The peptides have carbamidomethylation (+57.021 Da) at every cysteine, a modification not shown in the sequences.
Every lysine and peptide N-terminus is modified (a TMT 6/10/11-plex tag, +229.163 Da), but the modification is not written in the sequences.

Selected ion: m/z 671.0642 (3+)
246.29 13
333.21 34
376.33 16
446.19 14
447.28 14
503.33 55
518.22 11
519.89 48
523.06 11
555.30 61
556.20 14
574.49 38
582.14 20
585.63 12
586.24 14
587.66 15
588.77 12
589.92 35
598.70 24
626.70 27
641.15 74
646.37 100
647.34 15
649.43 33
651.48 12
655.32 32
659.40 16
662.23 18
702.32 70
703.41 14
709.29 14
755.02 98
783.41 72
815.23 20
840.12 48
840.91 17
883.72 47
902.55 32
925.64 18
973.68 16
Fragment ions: {"246.29": "y2", "333.21": "y3", "446.19": "y4", "503.33": "y5", "574.49": "y6", "702.32": "y7", "902.55": "y9", "973.68": "y10", "925.64": "b7", "555.30": "b9^2+", "598.70": "b10^2+", "655.32": "b11^2+", "755.02": "b13^2+", "783.41": "b14^2+", "840.12": "b15^2+", "883.72": "b16^2+", "589.92": "b10-H2O^2+", "646.37": "b11-H2O^2+", "703.41": "y7 13C"}
Sequence: VALPVTDIASIQAGLSAR (99%)
Molecular formula: C86[13C]4H156N23[15N]O27
Theoretical neutral mass: 2010.1676 Da
Precursor mass error: +1.6 ppm
Explained intensity: 65%
Bond coverage: 10 of 17
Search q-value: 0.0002
Protein match: Narbonolide/10-deoxymethynolide synthase PikA1 (PAPYR_8948, A0ABQ8U9J5)

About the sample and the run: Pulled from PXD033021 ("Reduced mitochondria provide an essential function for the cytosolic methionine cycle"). Sampled organism(s): Paratrimastix pyriformis. Experimental condition: material: cells; tmt channels: differential centrifugation subcellular fractions (LOPIT). Digestion was done with trypsin. Tandem mass spectra were obtained on Orbitrap Fusion by means of CID fragmentation. Fragment masses are of low resolution, good to about 0.5 m/z.